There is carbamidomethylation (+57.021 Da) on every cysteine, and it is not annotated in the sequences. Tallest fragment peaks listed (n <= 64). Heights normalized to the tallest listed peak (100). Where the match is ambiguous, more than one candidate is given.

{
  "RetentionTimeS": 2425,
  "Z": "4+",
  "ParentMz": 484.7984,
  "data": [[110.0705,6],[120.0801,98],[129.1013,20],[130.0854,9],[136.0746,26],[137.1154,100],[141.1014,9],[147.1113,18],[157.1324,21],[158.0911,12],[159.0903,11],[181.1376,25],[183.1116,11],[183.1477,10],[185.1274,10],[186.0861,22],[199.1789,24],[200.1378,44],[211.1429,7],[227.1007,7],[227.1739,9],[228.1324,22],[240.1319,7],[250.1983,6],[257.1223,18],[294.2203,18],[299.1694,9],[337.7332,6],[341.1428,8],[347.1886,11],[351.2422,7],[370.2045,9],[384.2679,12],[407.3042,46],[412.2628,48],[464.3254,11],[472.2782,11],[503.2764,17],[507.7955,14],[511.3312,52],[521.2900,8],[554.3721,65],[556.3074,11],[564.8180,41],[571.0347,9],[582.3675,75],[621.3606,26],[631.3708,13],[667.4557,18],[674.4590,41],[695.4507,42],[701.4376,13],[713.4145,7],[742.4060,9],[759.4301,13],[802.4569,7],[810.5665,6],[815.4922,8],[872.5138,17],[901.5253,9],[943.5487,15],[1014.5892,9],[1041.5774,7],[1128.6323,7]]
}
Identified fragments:
129.1013 y1-H2O
130.0854 y1-NH3
147.1113 y1
228.1324 int. GVA
257.1223 int. NAA
299.1694 int. INA
347.1886 y3
370.2045 int. INAA
384.2679 a4
412.2628 b4
472.2782 y9^2
503.2764 y5
507.7955 y10^2
511.3312 b5
554.3721 a6
556.3074 y11-NH3^2
564.8180 y11^2
582.3675 b6
621.3606 y12^2
631.3708 y6
667.4557 a7
695.4507 b7
713.4145 y14^2
742.4060 y7-NH3
759.4301 y7
872.5138 y8
943.5487 y9
1014.5892 y10
1128.6323 y11
Sequence: RLAAVALINAAIQKGVAEK (very high, 99%)
Theoretical neutral mass: 1935.1629 Da; Matched intensity: 49%; Backbone bonds with an ion: 13 of 18

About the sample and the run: The biological material was derived from Homo sapiens. Conditions of this sample: material: primary proximal tubular epithelial cells; method: SILAC spike-in (heavy reference), Q Exactive. The experiment used HCD for fragmentation.